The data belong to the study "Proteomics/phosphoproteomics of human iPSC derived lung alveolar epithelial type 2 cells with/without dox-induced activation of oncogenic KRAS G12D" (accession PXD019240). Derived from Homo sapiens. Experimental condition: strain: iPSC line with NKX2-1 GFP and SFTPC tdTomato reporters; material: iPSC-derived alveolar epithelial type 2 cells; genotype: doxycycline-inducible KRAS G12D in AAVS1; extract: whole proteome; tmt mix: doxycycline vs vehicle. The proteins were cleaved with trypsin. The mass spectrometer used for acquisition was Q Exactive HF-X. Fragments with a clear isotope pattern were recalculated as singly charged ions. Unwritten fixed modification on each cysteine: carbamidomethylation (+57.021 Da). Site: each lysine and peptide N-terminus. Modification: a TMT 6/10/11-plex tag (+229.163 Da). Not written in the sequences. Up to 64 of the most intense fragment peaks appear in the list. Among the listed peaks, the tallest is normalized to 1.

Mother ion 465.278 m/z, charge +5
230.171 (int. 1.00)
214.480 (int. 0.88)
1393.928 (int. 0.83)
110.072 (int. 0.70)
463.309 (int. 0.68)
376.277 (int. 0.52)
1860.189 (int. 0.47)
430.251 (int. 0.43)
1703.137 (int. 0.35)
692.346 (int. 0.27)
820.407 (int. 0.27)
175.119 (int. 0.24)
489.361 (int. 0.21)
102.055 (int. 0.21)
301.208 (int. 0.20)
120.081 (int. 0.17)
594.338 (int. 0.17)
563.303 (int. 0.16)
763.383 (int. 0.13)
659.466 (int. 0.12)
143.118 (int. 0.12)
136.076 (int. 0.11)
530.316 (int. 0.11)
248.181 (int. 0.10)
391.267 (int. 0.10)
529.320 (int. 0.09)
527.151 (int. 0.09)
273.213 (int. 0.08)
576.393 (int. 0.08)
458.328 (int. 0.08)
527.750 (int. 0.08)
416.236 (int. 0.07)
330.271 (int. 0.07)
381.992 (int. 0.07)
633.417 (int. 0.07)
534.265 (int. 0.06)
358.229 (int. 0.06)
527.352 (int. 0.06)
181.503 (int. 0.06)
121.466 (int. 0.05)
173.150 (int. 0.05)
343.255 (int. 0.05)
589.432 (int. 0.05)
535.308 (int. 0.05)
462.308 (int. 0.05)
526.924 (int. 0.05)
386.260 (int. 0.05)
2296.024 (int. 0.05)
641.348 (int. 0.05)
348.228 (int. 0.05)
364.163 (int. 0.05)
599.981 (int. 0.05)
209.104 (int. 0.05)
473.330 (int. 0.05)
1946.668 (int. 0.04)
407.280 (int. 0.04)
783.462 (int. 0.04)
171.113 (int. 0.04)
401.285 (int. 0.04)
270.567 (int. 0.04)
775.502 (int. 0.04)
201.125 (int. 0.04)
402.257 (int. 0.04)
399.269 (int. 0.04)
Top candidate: AEVEGKDLPEHAVLK
Est. probability: 99%
Protein: Heterogeneous nuclear ribonucleoprotein U (HNRNPU, Q00839); Residues: 621-635; Taxon: Homo sapiens; Residues the ladder does not order: E4-D7, L8-H11, A12-V13
Peak annotations: immonium E = 102.06, immonium H = 110.07, whole tag = 230.17, a1 = 273.21, b1 = 301.21, PEH internal = 364.16, y1 = 376.28, a2 = 402.26, b2 = 430.25, y2 = 489.36, b3 = 529.32, GKD internal = 530.32, PEHAV internal = 534.27, b7++ = 594.34, y4 = 659.47